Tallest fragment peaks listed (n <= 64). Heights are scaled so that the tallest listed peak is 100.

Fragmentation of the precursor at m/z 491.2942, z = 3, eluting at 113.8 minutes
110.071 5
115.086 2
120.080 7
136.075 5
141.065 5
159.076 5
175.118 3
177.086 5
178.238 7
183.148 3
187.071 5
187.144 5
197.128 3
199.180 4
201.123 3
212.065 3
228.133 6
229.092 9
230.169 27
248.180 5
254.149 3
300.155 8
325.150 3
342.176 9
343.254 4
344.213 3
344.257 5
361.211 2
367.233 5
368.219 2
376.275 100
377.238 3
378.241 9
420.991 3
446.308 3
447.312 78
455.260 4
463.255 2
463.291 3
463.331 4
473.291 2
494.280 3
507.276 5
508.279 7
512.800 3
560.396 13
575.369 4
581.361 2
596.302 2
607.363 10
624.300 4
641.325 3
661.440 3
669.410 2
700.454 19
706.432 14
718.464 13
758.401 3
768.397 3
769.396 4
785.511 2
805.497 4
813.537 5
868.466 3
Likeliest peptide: ADLINNLGTIAK[TMT6plex], probability 99%
PTMs: a TMT 6/10/11-plex tag on K12
Molecular formula: C62[13C]4H115N16[15N]O20
Theoretical neutral mass: 1470.8609 Da
Explained intensity: 61%
Bonds covered: 8 of 11
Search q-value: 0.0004
Stretches of unproven order: A1-D2, I4-N6
Labelled peaks: 159.08 [a2] | 187.07 [b2] | 228.13 [int. IN] | 229.09 [int. NN] | 230.17 [whole tag] | 300.16 [b3] | 342.18 [int. INN] | 376.28 [y1] | 447.31 [y2] | 455.26 [int. LINN] | 560.40 [y3] | 624.30 [b6-NH3] | 641.33 [b6] | 661.44 [y4] | 700.45 [y5-H2O] | 718.46 [y5] | 813.54 [y6-H2O]

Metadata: Sample source (organism): Felis catus. Sample conditions: material: kidney cortex. The peptides come from proteins digested with trypsin. Spectra from Orbitrap Fusion Lumos.